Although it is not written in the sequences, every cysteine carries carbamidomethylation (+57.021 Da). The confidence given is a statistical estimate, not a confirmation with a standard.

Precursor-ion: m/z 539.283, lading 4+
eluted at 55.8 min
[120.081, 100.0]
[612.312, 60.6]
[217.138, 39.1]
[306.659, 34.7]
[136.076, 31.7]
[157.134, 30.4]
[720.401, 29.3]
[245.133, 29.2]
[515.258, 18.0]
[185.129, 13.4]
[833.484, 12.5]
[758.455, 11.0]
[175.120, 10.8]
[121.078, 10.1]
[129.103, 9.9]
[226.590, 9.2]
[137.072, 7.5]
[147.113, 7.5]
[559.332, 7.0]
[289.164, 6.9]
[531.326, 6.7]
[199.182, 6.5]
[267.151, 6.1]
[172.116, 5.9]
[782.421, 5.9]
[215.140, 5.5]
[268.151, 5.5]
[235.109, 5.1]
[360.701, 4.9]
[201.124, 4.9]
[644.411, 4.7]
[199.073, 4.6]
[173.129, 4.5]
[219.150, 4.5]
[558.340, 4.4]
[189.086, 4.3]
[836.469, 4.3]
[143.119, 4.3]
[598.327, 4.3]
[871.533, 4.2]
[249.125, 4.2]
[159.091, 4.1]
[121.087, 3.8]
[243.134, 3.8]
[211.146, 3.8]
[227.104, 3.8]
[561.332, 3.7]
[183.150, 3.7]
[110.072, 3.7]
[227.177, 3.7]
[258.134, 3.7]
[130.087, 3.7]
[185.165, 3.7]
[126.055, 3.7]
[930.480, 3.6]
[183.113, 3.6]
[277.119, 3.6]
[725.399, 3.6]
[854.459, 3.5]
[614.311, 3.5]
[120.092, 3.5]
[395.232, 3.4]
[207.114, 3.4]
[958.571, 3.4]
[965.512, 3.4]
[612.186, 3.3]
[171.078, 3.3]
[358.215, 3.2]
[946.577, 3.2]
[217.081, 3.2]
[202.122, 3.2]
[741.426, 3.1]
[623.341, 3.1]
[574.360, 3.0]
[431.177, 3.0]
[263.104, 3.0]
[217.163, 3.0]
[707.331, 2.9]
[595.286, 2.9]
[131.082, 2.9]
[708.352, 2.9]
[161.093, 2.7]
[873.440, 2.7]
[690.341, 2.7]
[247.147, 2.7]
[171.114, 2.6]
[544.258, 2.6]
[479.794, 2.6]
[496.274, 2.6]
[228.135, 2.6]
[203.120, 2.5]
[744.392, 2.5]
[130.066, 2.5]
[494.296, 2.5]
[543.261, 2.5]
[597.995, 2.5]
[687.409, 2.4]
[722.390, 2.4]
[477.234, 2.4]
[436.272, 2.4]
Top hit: ESFDFRPGM[+15.9949]ISINLDLKR
Conf.: very likely, 90%
Lower-ranked matches: none in contention
PTMs: oxidation on M9
Bonds covered: 7 of 17
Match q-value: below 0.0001
Organism: Arabidopsis thaliana
Stretches of unproven order: E1-S2, F3-I10, D15-K17
Annotated peaks:
120.081 → imm F
175.120 → y1+
189.086 → a2+
199.073 → b2-H2O+
217.081 → b2+
436.272 → y7++
479.794 → y8++
531.326 → y4+
644.411 → y5+
741.426 → y6-NH3+
758.455 → y6+
871.533 → y7+
958.571 → y8+

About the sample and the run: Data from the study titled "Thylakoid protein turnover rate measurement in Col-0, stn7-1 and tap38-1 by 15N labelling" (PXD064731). The sample material stems from Arabidopsis thaliana. The sample: strain: Col-0; genotype: wild type; treatment: 15N metabolic labelling. Enzyme: trypsin. Instrument used: Orbitrap Exploris 240. Fragmentation used: HCD.